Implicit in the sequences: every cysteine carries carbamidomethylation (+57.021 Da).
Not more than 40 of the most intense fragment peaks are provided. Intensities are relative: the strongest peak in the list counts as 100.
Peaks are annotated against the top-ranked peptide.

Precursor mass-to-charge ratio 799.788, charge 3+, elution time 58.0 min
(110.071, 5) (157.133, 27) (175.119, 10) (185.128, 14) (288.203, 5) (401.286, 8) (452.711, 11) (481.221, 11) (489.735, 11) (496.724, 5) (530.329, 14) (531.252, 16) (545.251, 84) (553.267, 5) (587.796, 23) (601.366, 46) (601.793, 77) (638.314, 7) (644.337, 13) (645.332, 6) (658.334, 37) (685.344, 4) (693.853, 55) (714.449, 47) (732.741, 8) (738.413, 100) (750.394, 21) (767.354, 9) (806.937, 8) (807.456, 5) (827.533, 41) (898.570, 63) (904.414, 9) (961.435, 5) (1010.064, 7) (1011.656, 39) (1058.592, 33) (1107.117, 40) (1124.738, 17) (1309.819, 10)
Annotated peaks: 175.119 [y(1)], 288.203 [y(2)], 401.286 [y(3)], 530.329 [y(4)], 601.366 [y(5)], 714.449 [y(6)], 827.533 [y(7)], 898.570 [y(8)], 1011.656 [y(9)], 1124.738 [y(10)], 1309.819 [y(12)], 1010.064 [y(18)^2], 1058.592 [y(19)^2], 1107.117 [y(20)^2], 738.413 [y(20)^3], 185.128 [b(2)], 693.853 [b(13)^2], 750.394 [b(14)^2], 685.344 [b(13)-NH3^2], 157.133 [a(2)], 638.314 [PPSVQE internal], 110.071 [imm H]
Likeliest peptide: ALPPSVQEEHGQLLALLAELLR, probability 99%
Elemental formula: C108H181N29O32
Monoisotopic mass: 2396.3427 Da
Explained intensity: 64%
Backbone bonds with an ion: 14 of 21
Protein match: ATP-dependent RNA helicase DHX30 (DHX30, Q7L2E3)
Position in protein: 1159-1180
Organism: Homo sapiens
Observed mass: 2396.342 Da
Order taken from the database: A1-L2, S5-H10, G11-Q12

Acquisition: Sample source (organism): Homo sapiens. Fragmentation type: HCD.